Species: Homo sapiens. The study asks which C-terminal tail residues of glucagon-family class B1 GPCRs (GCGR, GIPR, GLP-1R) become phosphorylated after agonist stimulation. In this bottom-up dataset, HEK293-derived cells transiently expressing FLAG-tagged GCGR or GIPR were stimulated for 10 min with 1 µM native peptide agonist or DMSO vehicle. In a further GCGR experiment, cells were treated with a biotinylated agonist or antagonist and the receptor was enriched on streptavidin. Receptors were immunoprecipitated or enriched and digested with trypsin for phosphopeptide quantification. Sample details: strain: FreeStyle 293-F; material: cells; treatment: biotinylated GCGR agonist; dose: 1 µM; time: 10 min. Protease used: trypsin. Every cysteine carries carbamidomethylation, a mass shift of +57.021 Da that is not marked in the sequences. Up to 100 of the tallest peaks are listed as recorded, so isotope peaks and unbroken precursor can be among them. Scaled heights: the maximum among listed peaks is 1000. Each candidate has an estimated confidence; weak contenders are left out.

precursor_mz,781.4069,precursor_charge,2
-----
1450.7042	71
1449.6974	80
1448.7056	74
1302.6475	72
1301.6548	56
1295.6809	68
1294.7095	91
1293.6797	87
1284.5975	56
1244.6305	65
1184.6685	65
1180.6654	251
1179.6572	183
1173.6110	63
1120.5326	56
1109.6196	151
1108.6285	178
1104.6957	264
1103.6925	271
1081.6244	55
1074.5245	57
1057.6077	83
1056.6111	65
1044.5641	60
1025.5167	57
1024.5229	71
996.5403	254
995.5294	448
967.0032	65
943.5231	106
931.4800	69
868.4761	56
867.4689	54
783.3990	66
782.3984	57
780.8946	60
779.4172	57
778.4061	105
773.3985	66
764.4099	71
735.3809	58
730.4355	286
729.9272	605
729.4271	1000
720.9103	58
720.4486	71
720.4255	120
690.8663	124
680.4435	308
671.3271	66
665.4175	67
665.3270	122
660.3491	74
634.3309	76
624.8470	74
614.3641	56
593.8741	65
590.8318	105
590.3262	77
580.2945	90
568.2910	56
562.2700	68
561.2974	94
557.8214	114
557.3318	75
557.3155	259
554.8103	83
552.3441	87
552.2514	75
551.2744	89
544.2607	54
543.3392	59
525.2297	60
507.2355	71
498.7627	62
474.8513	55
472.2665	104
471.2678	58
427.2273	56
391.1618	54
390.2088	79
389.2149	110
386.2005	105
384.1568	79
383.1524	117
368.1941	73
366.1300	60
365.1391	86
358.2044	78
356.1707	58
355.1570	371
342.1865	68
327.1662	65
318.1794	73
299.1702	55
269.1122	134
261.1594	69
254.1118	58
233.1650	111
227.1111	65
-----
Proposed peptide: LFGAVEHLQLANSY (high)
Molecular formula: C72H108N18O21
Monoisotopic mass: 1560.7936 Da
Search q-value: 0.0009
Species: Homo sapiens
Residues whose order the peaks leave open: E6-L8
Fragment annotation: y2 +SY at 269.1122; y3 +N at 383.1524; y9 at 1074.5245; y10 +V at 1173.6110; y11 +A at 1244.6305; y12 +G at 1301.6548; y13 +F at 1448.7056; b2 +LF at 261.1594; b3 +G at 318.1794; b4 +A at 389.2149; b8 at 867.4689; b9 +Q at 995.5294; b10 +L at 1108.6285; b10^2+ at 554.8103; b11 +A at 1179.6572; b11^2+ at 590.3262; b12 +N at 1293.6797; b13^2+ +S at 690.8663; y3-H2O at 365.1391; y3-NH3 at 366.1300; y12-NH3 at 1284.5975; a2 at 233.1650; int. LAN at 299.1702; int. LANS at 386.2005; int. QLAN at 427.2273; b11^2+ M+1 at 590.8318; b8 M+1 at 868.4761; b9 M+1 at 996.5403; b11 M+1 at 1180.6654; y12 M+1 at 1302.6475; y13 M+1 at 1449.6974; y13 M+2 at 1450.7042